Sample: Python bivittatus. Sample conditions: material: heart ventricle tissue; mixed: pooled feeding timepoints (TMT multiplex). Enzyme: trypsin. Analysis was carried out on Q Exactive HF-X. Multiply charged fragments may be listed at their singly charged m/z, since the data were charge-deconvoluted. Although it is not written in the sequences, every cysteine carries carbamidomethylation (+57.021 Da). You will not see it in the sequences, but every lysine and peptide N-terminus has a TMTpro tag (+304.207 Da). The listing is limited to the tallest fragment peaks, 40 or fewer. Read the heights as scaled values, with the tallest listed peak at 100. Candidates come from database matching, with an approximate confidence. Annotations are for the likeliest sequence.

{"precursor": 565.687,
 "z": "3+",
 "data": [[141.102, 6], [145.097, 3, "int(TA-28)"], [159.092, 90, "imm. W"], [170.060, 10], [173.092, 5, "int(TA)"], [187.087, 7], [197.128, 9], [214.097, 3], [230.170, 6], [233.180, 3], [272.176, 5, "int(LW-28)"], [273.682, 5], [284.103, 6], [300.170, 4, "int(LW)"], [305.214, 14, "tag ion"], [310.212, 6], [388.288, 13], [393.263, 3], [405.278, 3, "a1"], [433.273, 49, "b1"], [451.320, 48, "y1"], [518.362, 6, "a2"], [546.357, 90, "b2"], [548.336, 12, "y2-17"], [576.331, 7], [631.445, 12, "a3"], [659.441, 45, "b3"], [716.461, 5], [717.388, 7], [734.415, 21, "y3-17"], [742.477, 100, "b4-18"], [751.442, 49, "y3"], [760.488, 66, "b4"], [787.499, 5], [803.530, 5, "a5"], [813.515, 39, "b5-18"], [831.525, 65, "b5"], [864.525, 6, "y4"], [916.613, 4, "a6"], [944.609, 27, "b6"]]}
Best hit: QLITALWNK (confidence 99%)
Modified residues: only the fixed ones; Formula: C67[13C]14H133N15[15N]4O19; Monoisotopic mass: 1694.0376 Da; Bond coverage: 7 of 8; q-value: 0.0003; Measured neutral mass: 1694.039 Da; Stretches of unproven order: W7-N8